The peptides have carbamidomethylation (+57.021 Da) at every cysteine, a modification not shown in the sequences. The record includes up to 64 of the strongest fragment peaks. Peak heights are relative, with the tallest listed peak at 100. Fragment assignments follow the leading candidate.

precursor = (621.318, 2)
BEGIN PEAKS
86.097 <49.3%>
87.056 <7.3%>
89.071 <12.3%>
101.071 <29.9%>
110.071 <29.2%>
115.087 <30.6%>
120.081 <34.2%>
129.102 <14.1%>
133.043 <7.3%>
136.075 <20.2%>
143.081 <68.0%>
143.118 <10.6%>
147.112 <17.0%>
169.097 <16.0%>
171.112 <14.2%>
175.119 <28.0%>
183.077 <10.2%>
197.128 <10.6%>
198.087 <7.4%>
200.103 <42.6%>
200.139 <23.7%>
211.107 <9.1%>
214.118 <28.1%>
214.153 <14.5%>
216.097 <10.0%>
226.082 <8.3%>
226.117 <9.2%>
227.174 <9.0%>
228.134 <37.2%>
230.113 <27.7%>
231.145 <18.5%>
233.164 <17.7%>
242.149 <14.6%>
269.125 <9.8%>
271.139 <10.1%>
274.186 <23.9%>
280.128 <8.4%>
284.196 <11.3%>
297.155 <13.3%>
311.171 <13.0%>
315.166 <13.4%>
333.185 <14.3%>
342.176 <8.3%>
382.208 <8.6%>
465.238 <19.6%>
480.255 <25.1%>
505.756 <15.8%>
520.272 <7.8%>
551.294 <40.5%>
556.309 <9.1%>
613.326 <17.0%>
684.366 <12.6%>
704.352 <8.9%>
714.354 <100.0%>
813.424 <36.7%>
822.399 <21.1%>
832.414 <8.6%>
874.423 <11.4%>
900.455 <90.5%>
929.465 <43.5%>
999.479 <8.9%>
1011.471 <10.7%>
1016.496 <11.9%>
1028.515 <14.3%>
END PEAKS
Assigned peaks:
101.071	Q immonium
115.087	a2
120.081	F immonium
136.075	Y immonium
143.081	b2
175.119	y1
198.087	int(QS-H2O)
200.103	int(AQ)
214.118	b3
216.097	int(QS)
271.139	int(AAQ)
297.155	int(QSV-H2O)
315.166	int(QSV)
333.185	y3
342.176	b4
480.255	y4
505.756	y9-H2O++
551.294	y5
714.354	y6
813.424	y7
900.455	y8
1028.515	y9
Possible peptides: {"AAAQSVYAFSAR": "99%"}
PTMs: none
Chemical formula: C55H84N16O17
Monoisotopic mass: 1240.6200 Da
Intensity explained: 51%
Bond coverage: 9 of 11
Protein: Glutathione peroxidase 1 (GPX1, P07203)
Position in protein: 11-22
Species: Homo sapiens
Neutral mass: 1240.621 Da
Residues the ladder does not order: S10-A11

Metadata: The sample originates from Homo sapiens. Conditions of this sample: material: peripheral blood mononuclear cell nuclear extract; treatment: none (nuclear proteome); extract: nuclear extract, FASP digest; method: label-free, SAX fractionation; fraction: SAX pH 11. For these spectra the fragmentation method was HCD.